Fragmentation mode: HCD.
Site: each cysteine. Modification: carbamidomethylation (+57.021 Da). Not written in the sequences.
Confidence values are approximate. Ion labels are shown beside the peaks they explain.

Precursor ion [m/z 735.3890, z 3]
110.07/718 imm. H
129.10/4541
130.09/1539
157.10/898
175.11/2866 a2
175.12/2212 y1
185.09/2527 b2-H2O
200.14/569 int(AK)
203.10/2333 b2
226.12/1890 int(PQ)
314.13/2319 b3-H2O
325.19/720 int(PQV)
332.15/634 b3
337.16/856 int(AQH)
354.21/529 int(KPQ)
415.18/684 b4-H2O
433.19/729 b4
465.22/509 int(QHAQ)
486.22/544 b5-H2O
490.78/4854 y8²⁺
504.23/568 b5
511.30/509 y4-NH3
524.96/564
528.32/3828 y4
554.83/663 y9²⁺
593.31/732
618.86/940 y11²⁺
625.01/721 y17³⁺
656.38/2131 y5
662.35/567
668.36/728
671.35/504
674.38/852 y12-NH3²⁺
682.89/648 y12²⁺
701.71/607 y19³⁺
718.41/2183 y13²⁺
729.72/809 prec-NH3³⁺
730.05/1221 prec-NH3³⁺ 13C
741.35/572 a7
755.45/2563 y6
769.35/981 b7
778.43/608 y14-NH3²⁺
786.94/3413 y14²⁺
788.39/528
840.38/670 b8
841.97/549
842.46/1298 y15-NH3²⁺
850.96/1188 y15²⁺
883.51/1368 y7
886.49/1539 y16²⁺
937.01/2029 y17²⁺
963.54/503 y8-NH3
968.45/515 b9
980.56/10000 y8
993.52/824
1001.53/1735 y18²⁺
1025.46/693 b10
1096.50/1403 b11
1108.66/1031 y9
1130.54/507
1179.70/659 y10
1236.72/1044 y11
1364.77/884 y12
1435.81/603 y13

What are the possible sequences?
1. TTETAQHAQGAKPQVQPQKR (99%)